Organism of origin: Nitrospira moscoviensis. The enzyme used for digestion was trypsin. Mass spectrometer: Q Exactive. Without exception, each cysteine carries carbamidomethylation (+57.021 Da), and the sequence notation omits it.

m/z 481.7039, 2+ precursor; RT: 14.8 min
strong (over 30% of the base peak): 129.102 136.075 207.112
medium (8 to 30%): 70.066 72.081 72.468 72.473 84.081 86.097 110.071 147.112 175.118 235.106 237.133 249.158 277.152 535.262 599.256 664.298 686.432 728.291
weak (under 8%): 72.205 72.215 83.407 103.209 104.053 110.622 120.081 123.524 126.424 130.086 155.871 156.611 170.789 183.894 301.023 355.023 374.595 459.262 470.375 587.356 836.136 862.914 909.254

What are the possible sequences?
  AYENM(ox)YR (95%)

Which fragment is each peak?
mz,ion
104.053,imm. M
136.075,imm. Y
175.118,y1
207.112,a2
235.106,b2
535.262,y4-CH4SO
599.256,y4
728.291,y5

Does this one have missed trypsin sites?
It has none.

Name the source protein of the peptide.
Putative Peptidyl-prolyl cis-trans isomerase D (NITMOv2_0866, A0A0K2G8J9), residues 60 to 66.